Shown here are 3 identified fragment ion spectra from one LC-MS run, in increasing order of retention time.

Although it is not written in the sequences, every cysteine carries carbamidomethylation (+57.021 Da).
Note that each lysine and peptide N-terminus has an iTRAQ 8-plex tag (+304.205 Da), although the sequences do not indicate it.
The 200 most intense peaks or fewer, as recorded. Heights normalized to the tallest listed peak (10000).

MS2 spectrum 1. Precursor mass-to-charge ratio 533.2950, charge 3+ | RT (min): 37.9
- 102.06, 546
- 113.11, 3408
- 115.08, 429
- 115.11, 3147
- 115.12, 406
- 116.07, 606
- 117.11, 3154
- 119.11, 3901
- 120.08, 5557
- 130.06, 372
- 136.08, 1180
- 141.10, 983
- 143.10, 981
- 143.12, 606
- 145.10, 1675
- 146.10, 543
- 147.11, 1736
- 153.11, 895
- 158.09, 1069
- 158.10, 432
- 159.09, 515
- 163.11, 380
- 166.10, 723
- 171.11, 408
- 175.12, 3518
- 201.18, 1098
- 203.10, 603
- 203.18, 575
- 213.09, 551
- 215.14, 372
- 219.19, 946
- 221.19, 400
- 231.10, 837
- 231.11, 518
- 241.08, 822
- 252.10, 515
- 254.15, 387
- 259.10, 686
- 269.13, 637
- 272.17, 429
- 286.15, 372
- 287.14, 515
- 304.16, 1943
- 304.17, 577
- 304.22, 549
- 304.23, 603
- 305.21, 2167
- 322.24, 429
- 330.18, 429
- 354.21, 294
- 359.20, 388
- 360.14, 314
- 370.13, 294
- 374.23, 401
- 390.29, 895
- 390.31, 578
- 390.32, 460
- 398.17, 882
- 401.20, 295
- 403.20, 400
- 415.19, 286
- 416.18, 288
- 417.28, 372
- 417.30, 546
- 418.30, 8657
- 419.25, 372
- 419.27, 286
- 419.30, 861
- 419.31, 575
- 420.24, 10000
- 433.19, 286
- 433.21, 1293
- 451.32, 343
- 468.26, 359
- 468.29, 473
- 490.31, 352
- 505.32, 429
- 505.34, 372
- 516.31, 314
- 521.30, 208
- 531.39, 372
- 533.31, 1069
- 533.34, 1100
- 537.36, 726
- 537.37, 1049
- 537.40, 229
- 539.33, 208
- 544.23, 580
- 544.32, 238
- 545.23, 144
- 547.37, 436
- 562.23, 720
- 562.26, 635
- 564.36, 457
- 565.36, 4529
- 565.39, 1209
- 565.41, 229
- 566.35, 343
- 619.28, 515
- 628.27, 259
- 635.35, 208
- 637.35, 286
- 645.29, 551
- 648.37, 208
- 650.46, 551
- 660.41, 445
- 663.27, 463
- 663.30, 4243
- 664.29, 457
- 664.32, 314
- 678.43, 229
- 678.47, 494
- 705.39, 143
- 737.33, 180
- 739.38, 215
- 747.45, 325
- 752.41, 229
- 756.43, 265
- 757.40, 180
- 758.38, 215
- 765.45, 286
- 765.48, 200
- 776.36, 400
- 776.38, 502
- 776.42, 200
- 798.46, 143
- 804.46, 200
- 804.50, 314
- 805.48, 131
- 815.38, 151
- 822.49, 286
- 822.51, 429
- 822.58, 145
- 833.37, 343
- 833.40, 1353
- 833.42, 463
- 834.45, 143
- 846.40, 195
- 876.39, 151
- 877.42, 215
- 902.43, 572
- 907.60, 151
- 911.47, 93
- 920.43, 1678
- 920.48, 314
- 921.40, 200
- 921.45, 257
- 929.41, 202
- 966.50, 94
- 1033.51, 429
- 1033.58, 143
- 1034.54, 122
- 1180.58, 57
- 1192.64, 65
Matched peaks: immonium E at 102.06, tag reporter at 113.11, tag reporter at 115.11, tag reporter at 115.12, tag reporter at 117.11, tag reporter at 119.11, y1-17 at 158.09, y1 at 175.12, y2-18 at 286.15, y2-17 at 287.14, y2 at 304.16, internal TEE at 360.14, a1 at 390.31, internal GITE at 401.20, y3-18 at 415.19, y3-17 at 416.18, b1 at 418.30, b1 13C at 419.30, y3 at 433.21, a2 at 537.37, y4-18 at 544.23, y4-18 13C at 545.23, b2 at 565.36, y5-18 at 645.29, a3 at 650.46, y5 at 663.30, y6-18 at 758.38, b4 at 765.48, y6 at 776.38, b5-18 at 804.50, y7-18 at 815.38, b5 at 822.51, y7 at 833.40, y8-18 at 902.43, y8 at 920.43, y9 at 1033.51, y10 at 1180.58
Putative IDs:
#1 IFLSGITEEER	secure
Modified residues: only the fixed ones
Formula: C64[13C]7H116N17[15N]O23
Error: -2.1 ppm
Bond coverage: 9 of 10
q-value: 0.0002
Measured neutral mass: 1596.863 Da
Residues the ladder does not order: T7-E8

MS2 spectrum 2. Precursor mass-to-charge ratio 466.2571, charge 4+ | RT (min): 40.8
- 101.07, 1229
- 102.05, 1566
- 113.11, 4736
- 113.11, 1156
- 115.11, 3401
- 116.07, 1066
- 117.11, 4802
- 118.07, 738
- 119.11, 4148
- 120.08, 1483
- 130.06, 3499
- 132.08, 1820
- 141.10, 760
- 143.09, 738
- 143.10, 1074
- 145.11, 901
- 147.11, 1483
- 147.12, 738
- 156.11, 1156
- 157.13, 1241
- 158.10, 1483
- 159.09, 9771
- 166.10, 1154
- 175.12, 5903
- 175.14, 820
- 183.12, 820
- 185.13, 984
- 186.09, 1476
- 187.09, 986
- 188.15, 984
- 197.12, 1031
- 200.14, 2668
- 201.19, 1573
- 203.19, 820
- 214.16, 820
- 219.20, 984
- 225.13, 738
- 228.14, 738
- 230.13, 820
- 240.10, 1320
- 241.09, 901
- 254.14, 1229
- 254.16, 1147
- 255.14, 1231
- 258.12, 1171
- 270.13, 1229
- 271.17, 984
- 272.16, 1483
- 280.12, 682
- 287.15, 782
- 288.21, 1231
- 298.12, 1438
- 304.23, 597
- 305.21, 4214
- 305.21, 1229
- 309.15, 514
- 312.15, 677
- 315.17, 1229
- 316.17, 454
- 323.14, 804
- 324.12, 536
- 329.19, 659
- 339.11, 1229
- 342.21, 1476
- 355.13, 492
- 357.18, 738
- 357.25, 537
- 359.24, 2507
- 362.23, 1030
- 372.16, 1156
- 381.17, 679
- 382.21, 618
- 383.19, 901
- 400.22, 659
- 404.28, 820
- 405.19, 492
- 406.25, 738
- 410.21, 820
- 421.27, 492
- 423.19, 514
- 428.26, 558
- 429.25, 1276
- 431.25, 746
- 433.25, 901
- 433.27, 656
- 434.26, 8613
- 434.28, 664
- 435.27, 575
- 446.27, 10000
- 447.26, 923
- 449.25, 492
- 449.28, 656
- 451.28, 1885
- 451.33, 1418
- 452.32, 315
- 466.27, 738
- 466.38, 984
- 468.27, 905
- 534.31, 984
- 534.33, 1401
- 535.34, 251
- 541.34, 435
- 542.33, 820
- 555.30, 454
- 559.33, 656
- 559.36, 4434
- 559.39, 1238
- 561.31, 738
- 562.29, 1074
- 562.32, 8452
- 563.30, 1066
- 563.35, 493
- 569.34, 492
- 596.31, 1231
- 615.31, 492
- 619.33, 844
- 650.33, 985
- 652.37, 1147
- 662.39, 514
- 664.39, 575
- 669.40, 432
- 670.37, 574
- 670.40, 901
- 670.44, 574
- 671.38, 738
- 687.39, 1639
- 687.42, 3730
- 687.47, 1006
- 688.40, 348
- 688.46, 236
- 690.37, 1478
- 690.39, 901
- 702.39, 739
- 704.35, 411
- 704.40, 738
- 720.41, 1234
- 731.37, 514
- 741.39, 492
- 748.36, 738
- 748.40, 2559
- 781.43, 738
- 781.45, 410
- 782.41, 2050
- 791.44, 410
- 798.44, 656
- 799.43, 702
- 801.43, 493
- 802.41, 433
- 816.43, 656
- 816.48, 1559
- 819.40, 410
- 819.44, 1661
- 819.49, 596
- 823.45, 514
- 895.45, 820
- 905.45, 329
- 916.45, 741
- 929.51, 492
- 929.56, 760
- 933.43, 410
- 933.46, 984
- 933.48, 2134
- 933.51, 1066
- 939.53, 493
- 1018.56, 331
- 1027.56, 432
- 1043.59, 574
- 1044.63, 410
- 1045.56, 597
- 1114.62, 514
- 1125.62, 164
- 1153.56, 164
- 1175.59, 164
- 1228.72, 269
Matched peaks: immonium Q at 101.07, immonium E at 102.05, tag reporter at 113.11, tag reporter at 113.11, tag reporter at 115.11, tag reporter at 117.11, tag reporter at 119.11, internal AI-28 at 157.13, immonium W at 159.09, y1 at 175.12, internal AI at 185.13, internal AN at 186.09, internal NL at 228.14, y2-17 at 271.17, y2 at 288.21, y3-17 at 342.21, internal NLE at 357.18, y3 at 359.24, y7-17^2+ at 400.22, y4-18 at 428.26, y4-17 at 429.25, b1 at 434.26, y4 at 446.27, a2 at 534.31, y5-18 at 541.34, y5-17 at 542.33, y5 at 559.36, b2 at 562.32, y6-18 at 669.40, y6-17 at 670.40, y6 at 687.42, a3 at 720.41, b3-17 at 731.37, b3 at 748.40, a4 at 791.44, y7-18 at 798.44, y7-17 at 799.43, b4-18 at 801.43, b4-17 at 802.41, y7 at 816.48, b4 at 819.44, b5-17 at 916.45, y8 at 929.56, b5 at 933.48, y9 at 1043.59, y10 at 1114.62, b7 at 1175.59
Putative IDs:
#1 EQWANLEQLSAIR	secure
Modified residues: only the fixed ones
Formula: C75[13C]7H132N23[15N]O25
Error: -0.4 ppm
Bond coverage: 12 of 12
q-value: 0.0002
Measured neutral mass: 1860.999 Da
Residues the ladder does not order: none

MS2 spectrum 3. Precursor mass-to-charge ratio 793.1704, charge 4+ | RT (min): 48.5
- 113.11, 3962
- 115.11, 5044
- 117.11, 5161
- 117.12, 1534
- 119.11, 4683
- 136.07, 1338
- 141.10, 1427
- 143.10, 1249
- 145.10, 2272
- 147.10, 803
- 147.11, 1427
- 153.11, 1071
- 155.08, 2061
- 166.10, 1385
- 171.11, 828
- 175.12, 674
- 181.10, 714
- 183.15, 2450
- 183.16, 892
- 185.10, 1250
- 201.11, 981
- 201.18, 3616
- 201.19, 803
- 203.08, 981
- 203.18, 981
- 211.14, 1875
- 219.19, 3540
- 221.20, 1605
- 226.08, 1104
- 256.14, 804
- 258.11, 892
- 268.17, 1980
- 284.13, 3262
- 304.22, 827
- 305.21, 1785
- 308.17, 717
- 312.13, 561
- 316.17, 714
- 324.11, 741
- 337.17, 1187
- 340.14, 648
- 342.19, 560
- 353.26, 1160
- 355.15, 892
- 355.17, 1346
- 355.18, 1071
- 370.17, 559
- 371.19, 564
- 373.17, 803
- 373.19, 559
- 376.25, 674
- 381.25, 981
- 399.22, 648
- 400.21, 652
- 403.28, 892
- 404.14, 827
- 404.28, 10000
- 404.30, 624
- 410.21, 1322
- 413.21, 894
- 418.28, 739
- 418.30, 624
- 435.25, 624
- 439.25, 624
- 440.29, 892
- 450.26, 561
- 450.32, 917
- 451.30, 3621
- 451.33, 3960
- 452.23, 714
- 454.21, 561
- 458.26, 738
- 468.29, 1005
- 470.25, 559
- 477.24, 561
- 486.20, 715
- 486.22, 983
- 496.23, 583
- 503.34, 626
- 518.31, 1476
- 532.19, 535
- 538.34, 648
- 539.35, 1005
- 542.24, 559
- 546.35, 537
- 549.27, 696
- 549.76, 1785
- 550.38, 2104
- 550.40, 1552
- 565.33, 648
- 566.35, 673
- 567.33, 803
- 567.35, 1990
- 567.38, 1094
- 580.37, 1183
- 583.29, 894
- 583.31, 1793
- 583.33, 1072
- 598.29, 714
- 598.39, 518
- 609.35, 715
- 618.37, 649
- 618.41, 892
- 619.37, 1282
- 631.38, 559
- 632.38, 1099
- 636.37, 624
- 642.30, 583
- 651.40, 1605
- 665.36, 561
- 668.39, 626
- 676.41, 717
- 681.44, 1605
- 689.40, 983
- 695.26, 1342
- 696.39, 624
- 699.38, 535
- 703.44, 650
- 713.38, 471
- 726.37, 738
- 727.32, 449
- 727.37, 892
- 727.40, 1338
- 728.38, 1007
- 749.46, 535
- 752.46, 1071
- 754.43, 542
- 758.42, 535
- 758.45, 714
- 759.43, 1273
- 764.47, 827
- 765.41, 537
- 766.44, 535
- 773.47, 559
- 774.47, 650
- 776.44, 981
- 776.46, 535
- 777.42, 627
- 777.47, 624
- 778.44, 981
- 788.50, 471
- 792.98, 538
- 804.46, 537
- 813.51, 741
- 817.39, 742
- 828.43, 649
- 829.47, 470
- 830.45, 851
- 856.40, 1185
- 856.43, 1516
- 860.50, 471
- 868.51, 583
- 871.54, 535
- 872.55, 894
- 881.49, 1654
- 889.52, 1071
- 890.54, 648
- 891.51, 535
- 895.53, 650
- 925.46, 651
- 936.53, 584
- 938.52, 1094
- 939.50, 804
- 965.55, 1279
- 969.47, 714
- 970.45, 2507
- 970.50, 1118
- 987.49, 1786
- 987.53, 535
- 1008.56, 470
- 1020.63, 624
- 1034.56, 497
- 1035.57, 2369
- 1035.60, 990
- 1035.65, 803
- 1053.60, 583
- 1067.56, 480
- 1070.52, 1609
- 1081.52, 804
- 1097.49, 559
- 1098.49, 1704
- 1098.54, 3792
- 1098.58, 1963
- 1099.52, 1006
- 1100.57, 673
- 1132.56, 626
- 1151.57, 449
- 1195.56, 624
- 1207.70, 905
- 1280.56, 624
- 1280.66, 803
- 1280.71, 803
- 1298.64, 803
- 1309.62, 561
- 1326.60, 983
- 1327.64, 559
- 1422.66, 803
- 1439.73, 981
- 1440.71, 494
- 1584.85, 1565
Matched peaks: tag reporter at 113.11, tag reporter at 115.11, tag reporter at 117.11, tag reporter at 117.12, tag reporter at 119.11, immonium Y at 136.07, internal GEA at 258.11, whole tag at 305.21, internal GLSD at 373.17, internal LPIG at 381.25, b1 at 404.28, y1 at 451.33, internal PGEAM at 486.20, a2 at 539.35, y2 at 550.38, b2 at 567.35, y3 at 681.44, a3 at 699.38, b3 at 727.37, y4 at 752.46, b4 at 856.43, y5 at 881.49, y6 at 938.52, b5 at 970.45, y7 at 1035.57, a6 at 1070.52, b6 at 1098.49, b7 at 1195.56, b8 at 1326.60, b9-17 at 1422.66
Putative IDs:
#1 VYCENQPMLPIGLSDIPGEAMVK	secure
Modified residues: only the fixed ones
Formula: C126[13C]14H229N33[15N]2O41S3
Error: +1.3 ppm
Bond coverage: 15 of 22
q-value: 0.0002
Measured neutral mass: 3168.652 Da
Residues the ladder does not order: L9-I16

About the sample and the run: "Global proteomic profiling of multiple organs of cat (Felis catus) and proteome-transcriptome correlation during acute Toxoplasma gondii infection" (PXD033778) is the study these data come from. Material from Felis catus was analysed. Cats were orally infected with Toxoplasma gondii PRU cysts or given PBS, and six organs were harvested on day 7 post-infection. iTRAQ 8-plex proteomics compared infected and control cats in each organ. Sample details: time: 7 days post-infection. Protease for the digest: trypsin. The experiment used TripleTOF 5600 as its mass spectrometer.